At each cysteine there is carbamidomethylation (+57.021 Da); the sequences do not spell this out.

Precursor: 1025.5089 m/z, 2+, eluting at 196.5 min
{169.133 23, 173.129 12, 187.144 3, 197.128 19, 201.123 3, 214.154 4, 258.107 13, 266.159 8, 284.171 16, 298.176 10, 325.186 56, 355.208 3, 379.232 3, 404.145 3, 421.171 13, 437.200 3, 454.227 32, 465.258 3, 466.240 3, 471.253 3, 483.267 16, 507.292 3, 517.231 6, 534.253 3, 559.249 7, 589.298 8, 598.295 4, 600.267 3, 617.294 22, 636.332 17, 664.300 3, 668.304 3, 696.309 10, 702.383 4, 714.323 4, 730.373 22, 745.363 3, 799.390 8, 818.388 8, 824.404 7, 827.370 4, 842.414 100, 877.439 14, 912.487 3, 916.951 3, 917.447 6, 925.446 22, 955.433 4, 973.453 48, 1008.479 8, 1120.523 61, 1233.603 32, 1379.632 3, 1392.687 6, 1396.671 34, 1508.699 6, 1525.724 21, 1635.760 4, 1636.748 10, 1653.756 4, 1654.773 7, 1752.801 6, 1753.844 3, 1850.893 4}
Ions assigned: int(PV-CO) 169.13, a2 173.13, int(PV) 197.13, b2 201.12, int(QE) 258.11, y2-H2O 266.16, y2 284.17, b3 298.18, int(PVQ) 325.19, y3 355.21, b4-H2O 379.23, int(QEY) 421.17, int(PVQE) 454.23, y4-H2O 465.26, y4-NH3 466.24, y4 483.27, b5-H2O 507.29, int(QEYL) 534.25, int(PFDQA) 559.25, y5 598.30, int(PVQEY) 617.29, b6-H2O 636.33, int(PFDQAH) 696.31, int(PVQEYL) 730.37, y6 745.36, b7-H2O 799.39, y13-H2O²⁺ 818.39, y7-H2O 824.40, y7 842.41, b8-H2O 912.49, y15²⁺ 925.45, y8-H2O 955.43, y8 973.45, y9 1120.52, y10 1233.60, y11-NH3 1379.63, y11 1396.67, y12-NH3 1508.70, y12 1525.72, y13-H2O 1635.76, y13-NH3 1636.75, y13 1653.76
Interpretation: SLPVQEYLFMPFDQAHK, 0.99
Precursor error: +0.1 ppm; Backbone bonds with an ion: 14 of 16; From protein: THO complex subunit 5 (THOC5, Q13769); Residues: 240-256; Organism: Homo sapiens; Measured neutral mass: 2049.003 Da; Order not shown by the fragments: S1-L2, H16-K17

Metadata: The biological material was derived from Homo sapiens. Conditions of this sample: strain: K562; treatment: none (nuclear proteome); extract: nuclear extract, FASP digest; method: label-free, SAX fractionation; fraction: SAX pH 5. Frag. method: HCD.